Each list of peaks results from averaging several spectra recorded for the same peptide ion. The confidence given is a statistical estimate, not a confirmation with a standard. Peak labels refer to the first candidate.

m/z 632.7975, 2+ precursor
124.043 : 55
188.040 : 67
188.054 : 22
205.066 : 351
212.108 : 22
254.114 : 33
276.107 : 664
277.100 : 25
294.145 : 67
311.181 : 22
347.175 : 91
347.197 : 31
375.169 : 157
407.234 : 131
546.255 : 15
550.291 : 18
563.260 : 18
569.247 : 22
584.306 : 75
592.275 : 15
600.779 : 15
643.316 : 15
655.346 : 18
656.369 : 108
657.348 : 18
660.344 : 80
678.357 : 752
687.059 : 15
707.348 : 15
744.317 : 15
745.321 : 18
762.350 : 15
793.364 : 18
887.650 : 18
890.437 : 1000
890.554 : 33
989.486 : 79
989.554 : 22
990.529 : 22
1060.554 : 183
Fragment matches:
- b2+, 205.066
- b3-CH4SO+, 212.108
- b3+, 276.107
- b4-CH4SO+, 311.181
- a4+, 347.175
- b4+, 375.169
- y3+, 407.234
- b6-H2O+, 569.247
- y6-H2O+, 660.344
- y6+, 678.357
- b8-CH4SO+, 707.348
- y7+, 793.364
- y8+, 890.437
- y9+, 989.486
- y10+, 1060.554
Assignment: GM(ox)AVPDPSSPYK
Est. probability: 0.99
Modified residues: oxidation on M2
Calculated mass: 1263.5805 Da
Explained intensity: 82%
Cleavages seen: 6 of 11

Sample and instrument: The sample was sourced from Zea mays. Tandem mass spectra were obtained by CID.